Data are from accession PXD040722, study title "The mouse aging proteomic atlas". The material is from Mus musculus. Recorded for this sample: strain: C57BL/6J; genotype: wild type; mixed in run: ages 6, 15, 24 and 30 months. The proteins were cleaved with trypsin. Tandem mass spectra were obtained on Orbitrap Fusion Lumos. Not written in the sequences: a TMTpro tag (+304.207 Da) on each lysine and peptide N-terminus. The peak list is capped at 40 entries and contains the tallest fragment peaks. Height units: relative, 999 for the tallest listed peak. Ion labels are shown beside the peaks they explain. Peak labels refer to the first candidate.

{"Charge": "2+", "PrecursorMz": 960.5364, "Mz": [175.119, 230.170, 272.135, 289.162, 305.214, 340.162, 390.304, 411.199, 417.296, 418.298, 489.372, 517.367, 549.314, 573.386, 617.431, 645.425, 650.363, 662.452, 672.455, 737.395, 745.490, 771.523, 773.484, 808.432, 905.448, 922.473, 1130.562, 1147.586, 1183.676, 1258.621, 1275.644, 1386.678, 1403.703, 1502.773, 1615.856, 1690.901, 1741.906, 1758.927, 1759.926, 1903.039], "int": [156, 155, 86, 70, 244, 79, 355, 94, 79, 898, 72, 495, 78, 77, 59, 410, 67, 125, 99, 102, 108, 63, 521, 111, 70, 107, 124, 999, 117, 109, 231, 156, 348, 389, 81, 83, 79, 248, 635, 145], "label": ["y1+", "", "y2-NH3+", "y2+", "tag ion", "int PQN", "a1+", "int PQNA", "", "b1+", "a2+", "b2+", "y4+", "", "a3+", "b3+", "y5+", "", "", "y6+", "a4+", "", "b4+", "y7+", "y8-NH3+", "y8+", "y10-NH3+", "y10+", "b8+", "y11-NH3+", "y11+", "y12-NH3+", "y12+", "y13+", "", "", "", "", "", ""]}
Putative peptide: LVQQPQNASTFINR - high
PTMs: only the fixed ones
Calculated mass: 1919.0549 Da
Precursor mass error: +1.7 ppm
Explained intensity: 78%
Cleavages seen: 11 of 13
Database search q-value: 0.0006
Protein: 4-aminobutyrate aminotransferase, mitochondrial (Abat, P61922)
Order taken from the database: P5-Q6, F11-I12